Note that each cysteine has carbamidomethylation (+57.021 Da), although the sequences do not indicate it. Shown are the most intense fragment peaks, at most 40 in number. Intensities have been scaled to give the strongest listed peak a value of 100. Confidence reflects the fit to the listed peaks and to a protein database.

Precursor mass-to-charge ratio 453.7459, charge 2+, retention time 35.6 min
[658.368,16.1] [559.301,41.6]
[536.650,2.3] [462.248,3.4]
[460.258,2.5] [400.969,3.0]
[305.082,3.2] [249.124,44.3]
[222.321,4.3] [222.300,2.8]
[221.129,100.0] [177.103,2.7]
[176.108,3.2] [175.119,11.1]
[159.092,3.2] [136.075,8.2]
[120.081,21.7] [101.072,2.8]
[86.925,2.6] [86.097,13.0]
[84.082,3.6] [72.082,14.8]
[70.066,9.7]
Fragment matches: {"175.119": "y1 +R", "462.248": "y3 +TW", "559.301": "y4 +P", "658.368": "y5 +V", "249.124": "b2 +TF", "221.129": "a2", "70.066": "P immonium", "72.082": "V immonium", "120.081": "F immonium", "159.092": "W immonium"}
Proposed sequence: TFVPTWR, strong
Formula: C44H63N11O10 | Theoretical neutral mass: 905.4759 Da | Error: +1.4 ppm | Intensity explained: 83% | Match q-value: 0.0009 | Source protein: FAD-binding PCMH-type domain-containing protein (SMACR_07193, A0A8S8ZNW0) | Protein's organism: Sordaria macrospora | Precursor neutral mass: 905.477 Da | Order not fixed by the main ion series: T1-F2, T5-W6

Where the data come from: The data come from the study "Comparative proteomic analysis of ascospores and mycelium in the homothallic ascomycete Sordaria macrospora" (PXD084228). The sample was taken from Sordaria macrospora. The proteins underwent trypsin digestion. Run on Q Exactive HF, fragmented with HCD.